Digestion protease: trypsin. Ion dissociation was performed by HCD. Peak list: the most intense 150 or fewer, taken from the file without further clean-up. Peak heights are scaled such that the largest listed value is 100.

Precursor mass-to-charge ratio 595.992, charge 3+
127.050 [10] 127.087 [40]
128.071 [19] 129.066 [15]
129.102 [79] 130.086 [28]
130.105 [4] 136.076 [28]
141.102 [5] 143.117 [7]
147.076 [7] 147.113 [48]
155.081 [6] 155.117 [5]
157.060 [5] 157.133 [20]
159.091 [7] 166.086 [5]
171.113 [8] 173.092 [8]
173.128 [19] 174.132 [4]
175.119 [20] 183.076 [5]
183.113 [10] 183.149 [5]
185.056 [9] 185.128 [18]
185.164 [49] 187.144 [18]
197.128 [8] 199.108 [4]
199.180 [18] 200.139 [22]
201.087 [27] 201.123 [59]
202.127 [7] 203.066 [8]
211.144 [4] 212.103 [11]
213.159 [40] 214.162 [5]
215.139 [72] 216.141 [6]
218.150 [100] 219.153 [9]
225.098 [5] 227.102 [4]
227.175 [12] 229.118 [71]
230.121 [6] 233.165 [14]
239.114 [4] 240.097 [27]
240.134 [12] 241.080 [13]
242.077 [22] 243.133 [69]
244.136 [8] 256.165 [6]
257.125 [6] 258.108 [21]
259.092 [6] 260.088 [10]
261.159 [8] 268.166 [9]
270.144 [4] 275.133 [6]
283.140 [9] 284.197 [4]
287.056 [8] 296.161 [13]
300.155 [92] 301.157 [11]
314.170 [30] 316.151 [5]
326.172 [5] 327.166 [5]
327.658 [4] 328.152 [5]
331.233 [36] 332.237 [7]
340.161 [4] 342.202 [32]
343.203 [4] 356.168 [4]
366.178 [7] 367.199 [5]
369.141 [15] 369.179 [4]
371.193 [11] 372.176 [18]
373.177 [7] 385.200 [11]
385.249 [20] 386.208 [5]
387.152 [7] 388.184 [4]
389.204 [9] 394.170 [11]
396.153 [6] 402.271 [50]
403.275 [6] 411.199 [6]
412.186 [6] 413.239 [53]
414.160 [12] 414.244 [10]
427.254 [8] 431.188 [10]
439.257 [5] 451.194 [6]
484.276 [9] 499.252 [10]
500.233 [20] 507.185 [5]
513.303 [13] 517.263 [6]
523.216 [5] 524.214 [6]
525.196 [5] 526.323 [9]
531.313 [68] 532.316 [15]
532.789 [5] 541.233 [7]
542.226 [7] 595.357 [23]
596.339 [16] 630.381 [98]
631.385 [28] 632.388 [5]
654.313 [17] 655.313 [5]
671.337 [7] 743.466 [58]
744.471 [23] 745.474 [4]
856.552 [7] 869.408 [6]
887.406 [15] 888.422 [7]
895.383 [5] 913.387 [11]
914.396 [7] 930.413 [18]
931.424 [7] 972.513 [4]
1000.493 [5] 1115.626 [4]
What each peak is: 147.11 [y1 +K], 218.15 [y2 +A], 331.23 [y3 +I], 402.27 [y4 +A], 531.31 [y5 +E], 630.38 [y6 +V], 743.47 [y7 +L], 856.55 [y8 +I], 1115.63 [y11 +GSD], 243.13 [b2 +LE], 372.18 [b3 +E], 500.23 [b4 +Q], 671.34 [b5 +K(carb)], 930.41 [b8 +GSD], 129.10 [y1-H2O], 130.09 [y1-NH3], 200.14 [y2-H2O], 201.12 [y2-NH3], 513.30 [y5-H2O], 654.31 [b5-NH3], 327.17 [b5-H2O(2+)], 327.66 [b5-NH3(2+)], 356.17 [b6-NH3(2+)], 913.39 [b8-NH3], 215.14 [a2], 242.08 [int GSD-H2O], 256.17 [int AIA], 260.09 [int GSD], 296.16 [int EAI-H2O], 300.16 [int VEA], 314.17 [int EAI], 316.15 [int SDI], 342.20 [int DIL], 369.14 [int EEQ-H2O], 387.15 [int EEQ], 413.24 [int LVEA], 431.19 [int K(carb)GSD], 130.11 [y1-H2O iso1], 202.13 [y2-NH3 iso1], 216.14 [a2 iso1], 219.15 [y2 iso1], 244.14 [b2 iso1], 301.16 [int VEA iso1], 332.24 [y3 iso1], 343.20 [int DIL iso1], 373.18 [b3 iso1], 403.28 [y4 iso1], 414.24 [int LVEA iso1], 532.32 [y5 iso1], 631.39 [y6 iso1], 632.39 [y6 iso2], 655.31 [b5-NH3 iso1], 744.47 [y7 iso1], 745.47 [y7 iso2], 914.40 [b8-NH3 iso1], 931.42 [b8 iso1]
Best hit: LEEQK(carb)GSDILVEAIAK 90%
Mods: carbamylation on K5
Elemental formula: C77H132N20O28
Calculated mass: 1784.9520 Da
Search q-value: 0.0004